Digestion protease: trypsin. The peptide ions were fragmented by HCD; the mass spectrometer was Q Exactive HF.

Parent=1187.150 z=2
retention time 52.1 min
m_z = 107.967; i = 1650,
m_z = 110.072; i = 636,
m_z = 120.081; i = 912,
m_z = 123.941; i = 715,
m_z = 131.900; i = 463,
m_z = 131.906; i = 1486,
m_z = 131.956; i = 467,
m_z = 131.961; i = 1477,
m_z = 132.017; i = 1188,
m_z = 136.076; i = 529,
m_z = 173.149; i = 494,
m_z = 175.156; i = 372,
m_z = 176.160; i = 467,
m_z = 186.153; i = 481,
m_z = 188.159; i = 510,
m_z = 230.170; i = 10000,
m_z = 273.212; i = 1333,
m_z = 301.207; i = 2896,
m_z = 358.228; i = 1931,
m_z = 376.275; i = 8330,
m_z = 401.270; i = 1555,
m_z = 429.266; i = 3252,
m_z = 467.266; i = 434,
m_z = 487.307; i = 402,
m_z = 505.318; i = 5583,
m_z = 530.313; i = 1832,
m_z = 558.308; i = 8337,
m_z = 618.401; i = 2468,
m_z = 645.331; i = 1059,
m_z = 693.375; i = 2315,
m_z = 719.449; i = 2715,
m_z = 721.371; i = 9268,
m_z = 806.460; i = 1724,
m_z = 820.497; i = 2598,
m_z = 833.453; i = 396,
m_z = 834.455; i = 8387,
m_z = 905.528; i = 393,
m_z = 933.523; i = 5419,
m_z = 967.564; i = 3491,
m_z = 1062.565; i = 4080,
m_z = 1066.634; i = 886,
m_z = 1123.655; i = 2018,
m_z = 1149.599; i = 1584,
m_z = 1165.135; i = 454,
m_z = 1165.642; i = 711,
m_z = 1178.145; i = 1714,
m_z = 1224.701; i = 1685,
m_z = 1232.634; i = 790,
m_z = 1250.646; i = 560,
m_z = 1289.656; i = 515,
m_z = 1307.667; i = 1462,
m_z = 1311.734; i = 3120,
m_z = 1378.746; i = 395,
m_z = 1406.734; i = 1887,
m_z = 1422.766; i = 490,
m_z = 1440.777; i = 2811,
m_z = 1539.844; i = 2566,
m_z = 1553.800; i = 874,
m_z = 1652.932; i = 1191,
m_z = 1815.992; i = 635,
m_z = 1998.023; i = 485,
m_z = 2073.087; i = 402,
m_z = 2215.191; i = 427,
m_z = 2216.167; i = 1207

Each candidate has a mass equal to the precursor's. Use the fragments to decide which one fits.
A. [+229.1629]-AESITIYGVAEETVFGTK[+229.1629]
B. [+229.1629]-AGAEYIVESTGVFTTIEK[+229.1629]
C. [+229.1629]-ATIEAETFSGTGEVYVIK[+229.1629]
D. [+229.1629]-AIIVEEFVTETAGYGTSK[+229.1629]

Chosen: B ([+229.1629]-AGAEYIVESTGVFTTIEK[+229.1629]).

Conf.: 0.99
Assignments: 120.08 (immonium F), 136.08 (immonium Y), 230.17 (intact tag), 273.21 (a1), 301.21 (b1), 358.23 (b2), 376.28 (y1), 401.27 (a3), 429.27 (b3), 487.31 (y2-H2O), 505.32 (y2), 530.31 (a4), 558.31 (b4), 618.40 (y3), 693.38 (a5), 719.45 (y4), 721.37 (b5), 806.46 (a6), 820.50 (y5), 834.46 (b6), 905.53 (a7), 933.52 (b7), 967.56 (y6), 1062.57 (b8), 1066.63 (y7), 1123.66 (y8), 1149.60 (b9), 1178.15 (precursor-H2O^2), 1224.70 (y9), 1232.63 (b10-H2O), 1250.65 (b10), 1289.66 (b11-H2O), 1307.67 (b11), 1311.73 (y10), 1378.75 (a12), 1406.73 (b12), 1422.77 (y11-H2O), 1440.78 (y11), 1539.84 (y12), 1553.80 (b13), 1652.93 (y13), 1815.99 (y14), 1998.02 (b17), 2073.09 (y17)